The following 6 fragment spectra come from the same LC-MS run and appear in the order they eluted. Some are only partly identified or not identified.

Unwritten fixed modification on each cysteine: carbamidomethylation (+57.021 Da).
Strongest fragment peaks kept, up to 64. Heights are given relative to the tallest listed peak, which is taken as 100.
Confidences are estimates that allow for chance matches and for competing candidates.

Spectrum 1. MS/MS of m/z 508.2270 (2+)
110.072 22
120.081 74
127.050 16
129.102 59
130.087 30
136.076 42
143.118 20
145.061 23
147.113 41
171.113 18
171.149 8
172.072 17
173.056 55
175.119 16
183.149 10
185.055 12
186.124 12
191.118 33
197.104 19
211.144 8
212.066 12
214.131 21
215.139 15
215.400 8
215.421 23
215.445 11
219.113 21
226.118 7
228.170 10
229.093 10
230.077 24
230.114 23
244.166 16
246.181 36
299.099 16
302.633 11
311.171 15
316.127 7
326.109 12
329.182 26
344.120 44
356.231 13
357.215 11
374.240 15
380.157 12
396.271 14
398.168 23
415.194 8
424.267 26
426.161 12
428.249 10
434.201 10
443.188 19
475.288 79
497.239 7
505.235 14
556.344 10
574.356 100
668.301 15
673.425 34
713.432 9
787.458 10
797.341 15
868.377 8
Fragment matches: y1 at 175.119 | y4 at 434.201 | y5 at 505.235 | y6 at 668.301 | y7 at 797.341 | y8 at 868.377 | b2 at 219.113 | y2-18 at 214.131 | a2 at 191.118 | imm. F at 120.081 | imm. Y at 136.076
ID: FAEYAS(+27.99)SGR (very low); else FAEYASS(+27.99)GR (very low)
Same sequence; the site is what is uncertain.

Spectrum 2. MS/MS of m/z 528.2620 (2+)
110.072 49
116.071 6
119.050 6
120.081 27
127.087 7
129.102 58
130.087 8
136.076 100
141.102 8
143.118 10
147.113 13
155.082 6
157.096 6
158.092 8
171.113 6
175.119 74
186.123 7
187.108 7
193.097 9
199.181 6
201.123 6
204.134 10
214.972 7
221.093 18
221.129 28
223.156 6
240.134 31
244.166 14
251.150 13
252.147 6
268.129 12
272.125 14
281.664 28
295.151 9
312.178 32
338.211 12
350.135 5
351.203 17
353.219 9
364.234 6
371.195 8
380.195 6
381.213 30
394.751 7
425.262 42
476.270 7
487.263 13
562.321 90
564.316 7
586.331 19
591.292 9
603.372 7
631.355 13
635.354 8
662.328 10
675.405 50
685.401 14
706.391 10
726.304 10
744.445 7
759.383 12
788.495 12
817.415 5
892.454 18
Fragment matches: y1 at 147.113 | y2 at 204.134 | y3 at 351.203 | y5 at 564.316 | y6 at 635.354 | y7 at 706.391 | y9 at 892.454 | b2 at 221.093 | b3 at 350.135 | y1-18 at 129.102 | y1-17 at 130.087 | y2-18 at 186.123 | y2-17 at 187.108 | y8-18 at 817.415 | a2 at 193.097 | internal EAA at 272.125 | imm. F at 120.081 | imm. Y at 136.076
ID: YGEAANVFGK (high)

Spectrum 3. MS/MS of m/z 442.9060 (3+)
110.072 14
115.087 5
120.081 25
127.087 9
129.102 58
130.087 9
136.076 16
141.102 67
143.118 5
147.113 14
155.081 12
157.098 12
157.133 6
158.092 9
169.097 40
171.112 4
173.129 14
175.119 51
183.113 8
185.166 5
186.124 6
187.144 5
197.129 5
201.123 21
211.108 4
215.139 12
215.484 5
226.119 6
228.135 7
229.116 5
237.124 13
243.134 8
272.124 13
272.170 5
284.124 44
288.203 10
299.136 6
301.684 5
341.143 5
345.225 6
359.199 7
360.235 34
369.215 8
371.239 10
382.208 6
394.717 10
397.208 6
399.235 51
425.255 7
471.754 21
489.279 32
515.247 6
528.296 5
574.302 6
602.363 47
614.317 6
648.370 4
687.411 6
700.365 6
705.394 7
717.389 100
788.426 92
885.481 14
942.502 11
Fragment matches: y1 at 175.119 | y3 at 360.235 | y4 at 489.279 | y5 at 602.363 | y5(2+) at 301.684 | y6 at 717.389 | y6(2+) at 359.199 | y7 at 788.426 | y7(2+) at 394.717 | y8 at 885.481 | y9 at 942.502 | y9(2+) at 471.754 | y10(2+) at 528.296 | y12(2+) at 614.317 | b2 at 157.098 | b3 at 272.124 | y1-17 at 158.092 | y6-17 at 700.365 | a2 at 129.102 | internal GP-28 at 127.087 | internal PA-28 at 141.102 | internal LG-28 at 143.118 | internal GP at 155.081 | internal PA at 169.097 | internal LG at 171.112 | internal GK at 186.124 | internal DL-28 at 201.123 | internal LE-28 at 215.139 | internal GPA at 226.119 | internal DL at 229.116 | internal LE at 243.134 | internal PAD at 284.124 | internal GPAD at 341.143 | internal PADL at 397.208
ID: VGDLGPADLEGKR (high)

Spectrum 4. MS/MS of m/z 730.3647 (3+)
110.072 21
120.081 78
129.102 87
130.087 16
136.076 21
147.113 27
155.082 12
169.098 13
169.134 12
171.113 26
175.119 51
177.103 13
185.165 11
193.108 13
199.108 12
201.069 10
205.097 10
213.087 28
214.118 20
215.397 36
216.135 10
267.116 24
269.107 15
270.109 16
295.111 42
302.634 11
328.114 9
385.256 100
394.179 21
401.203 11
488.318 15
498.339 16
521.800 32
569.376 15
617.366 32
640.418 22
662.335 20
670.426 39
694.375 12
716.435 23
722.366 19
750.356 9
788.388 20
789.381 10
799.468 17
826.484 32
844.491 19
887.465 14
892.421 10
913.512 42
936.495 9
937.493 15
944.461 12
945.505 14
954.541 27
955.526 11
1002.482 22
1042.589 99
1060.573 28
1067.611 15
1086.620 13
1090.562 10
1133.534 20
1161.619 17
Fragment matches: y1 at 175.119 | y4 at 488.318 | y5 at 617.366 | y6 at 716.435 | y7 at 844.491 | y9 at 1042.589 | y9(2+) at 521.800 | y17(2+) at 944.461 | y18(3+) at 662.335 | b2 at 205.097 | y7-18 at 826.484 | a2 at 177.103 | internal GPD at 270.109 | internal PDD at 328.114 | imm. F at 120.081
ID: FGPDDDDGSKIPTQVETLVR (fairly high)

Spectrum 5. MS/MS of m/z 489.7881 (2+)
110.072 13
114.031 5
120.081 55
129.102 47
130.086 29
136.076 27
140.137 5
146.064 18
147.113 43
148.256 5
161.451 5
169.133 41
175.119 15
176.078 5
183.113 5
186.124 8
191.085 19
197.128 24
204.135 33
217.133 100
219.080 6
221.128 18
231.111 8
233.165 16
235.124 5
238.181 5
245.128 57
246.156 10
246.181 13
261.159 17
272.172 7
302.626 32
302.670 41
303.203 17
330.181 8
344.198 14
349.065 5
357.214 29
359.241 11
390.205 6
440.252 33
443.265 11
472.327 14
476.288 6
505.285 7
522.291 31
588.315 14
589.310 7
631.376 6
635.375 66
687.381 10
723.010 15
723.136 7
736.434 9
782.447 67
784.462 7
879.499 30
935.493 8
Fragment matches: y1 at 147.113 | y2 at 246.181 | y4 at 522.291 | y5 at 635.375 | y6 at 782.447 | y7 at 879.499 | y7(2+) at 440.252 | b2 at 197.128 | b3 at 344.198 | y1-18 at 129.102 | y1-17 at 130.086 | y3-18 at 357.214 | a2 at 169.133 | internal PF-28 at 217.133 | internal FL-28 at 233.165 | internal PF at 245.128 | internal FL at 261.159 | internal LFT(+27.99) at 390.205 | imm. F at 120.081
ID: VPFLFT(+27.99)VK (fairly high)

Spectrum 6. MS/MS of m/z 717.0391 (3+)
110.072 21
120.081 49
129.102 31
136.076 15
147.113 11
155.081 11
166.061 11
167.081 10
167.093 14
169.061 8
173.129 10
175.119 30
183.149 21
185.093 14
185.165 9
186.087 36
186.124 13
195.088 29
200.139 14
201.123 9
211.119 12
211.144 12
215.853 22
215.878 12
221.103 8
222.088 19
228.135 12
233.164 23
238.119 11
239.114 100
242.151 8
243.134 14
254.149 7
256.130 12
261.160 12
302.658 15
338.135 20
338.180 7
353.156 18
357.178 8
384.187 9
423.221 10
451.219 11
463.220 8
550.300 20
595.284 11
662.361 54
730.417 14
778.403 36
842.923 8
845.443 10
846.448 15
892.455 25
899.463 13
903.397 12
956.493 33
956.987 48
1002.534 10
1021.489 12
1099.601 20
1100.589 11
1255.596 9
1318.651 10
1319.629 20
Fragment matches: y1 at 175.119 | y5 at 662.361 | y7 at 892.455 | y8 at 1021.489 | y11 at 1318.651 | b2 at 261.160 | b4 at 463.220 | a2 at 233.164 | internal PSA-18 at 238.119 | internal PSA at 256.130 | imm. F at 120.081
ID: FLDSLPSAPSLETEPW(+3.99)LSR (very low)

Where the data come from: This one is from Brachypodium distachyon. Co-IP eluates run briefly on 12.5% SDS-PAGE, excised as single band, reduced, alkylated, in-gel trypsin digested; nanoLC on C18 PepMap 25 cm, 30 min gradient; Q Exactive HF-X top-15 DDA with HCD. The sample: material: leaf; health: healthy; extract: co-immunoprecipitation eluate, in-gel trypsin digest. Enzyme used for proteolysis: trypsin. Acquired with HCD fragmentation.